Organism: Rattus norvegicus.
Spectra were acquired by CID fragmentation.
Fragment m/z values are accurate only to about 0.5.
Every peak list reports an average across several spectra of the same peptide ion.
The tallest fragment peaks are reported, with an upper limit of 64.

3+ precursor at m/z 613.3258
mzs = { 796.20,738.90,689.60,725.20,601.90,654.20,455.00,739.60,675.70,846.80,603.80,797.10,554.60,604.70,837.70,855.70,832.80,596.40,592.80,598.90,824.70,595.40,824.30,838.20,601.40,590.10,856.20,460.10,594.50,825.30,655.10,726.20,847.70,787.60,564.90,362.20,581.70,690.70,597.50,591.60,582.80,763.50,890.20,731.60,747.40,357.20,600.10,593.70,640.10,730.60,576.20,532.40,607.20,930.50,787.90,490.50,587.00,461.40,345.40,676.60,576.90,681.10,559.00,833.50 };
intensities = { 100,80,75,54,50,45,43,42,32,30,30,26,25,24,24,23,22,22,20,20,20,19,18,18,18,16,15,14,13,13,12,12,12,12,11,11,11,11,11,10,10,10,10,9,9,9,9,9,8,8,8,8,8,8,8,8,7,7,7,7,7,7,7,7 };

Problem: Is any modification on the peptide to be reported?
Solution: No.

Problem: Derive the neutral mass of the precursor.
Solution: With 1.00728 as the proton mass, (m/z − 1.00728) × 3 = 1836.956 Da.

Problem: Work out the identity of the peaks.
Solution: 362.20 y(3), 455.00 b(9)(2+), 461.40 y(4), 490.50 b(10)(2+), 532.40 y(5), 554.60 b(11)(2+), 559.00 y(11)(2+), 590.10 b(12)(2+), 654.20 b(13)(2+), 689.60 b(14)(2+), 731.60 y(7), 738.90 b(15)(2+), 763.50 y(16)(2+), 796.20 b(16)(2+), 846.80 b(17)(2+), 930.50 y(9)

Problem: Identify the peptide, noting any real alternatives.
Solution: RRPGGPTGEAQAQAVNTK
Conf.: 0.99
Close rivals: none

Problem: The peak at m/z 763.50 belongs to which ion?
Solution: You are looking at y(16)(2+) at m/z 763.50, which corresponds to the last 16 residues (PGGPTGEAQAQAVNTK), charge 2+.

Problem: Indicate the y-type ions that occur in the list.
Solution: y3, y4, y5, y7, y9, y11 and y16.

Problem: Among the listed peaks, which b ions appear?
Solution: b9, b10, b11, b12, b13, b14, b15, b16 and b17.